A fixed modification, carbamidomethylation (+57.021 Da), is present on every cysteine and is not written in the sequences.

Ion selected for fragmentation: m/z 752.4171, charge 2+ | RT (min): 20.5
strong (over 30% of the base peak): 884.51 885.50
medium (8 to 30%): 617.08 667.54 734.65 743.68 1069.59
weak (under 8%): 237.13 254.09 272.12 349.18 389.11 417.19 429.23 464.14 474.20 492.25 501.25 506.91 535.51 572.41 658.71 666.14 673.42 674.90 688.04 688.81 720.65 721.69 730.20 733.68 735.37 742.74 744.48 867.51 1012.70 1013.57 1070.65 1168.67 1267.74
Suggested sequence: GITYGKPNTAGVLGR, probability 0.99
Modifications: none
Monoisotopic mass: 1502.8205 Da
Precursor error: -0.6 ppm
Explained intensity: 76%
Cleavages seen: 8 of 14
Neutral mass: 1502.820 Da
Residues whose order the peaks leave open: G1-I2, P7-N8, G11-R15
Peak assignments: 254.09: b3-H2O, 272.12: b3, 417.19: b4-H2O, 474.20: b5-H2O, 492.25: b5, 501.25: y5, 506.91: y10 2+, 535.51: y11 2+, 572.41: y6, 617.08: y12 2+, 667.54: y13 2+, 673.42: y7, 743.68: parent-H2O 2+, 867.51: y9-NH3, 884.51: y9, 885.50: y9 iso1, 1012.70: y10, 1013.57: y10 iso1, 1069.59: y11, 1070.65: y11 iso1

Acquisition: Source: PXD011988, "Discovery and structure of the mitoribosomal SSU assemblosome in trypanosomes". The sample was obtained from Trypanosoma brucei brucei TREU927. The sample: strain: TREU927; material: affinity-purified mitoribosomal small subunit assembly intermediate. Digestion was done with trypsin. Which instrument? LTQ Orbitrap Elite. Fragment m/z values are accurate only to about 0.5.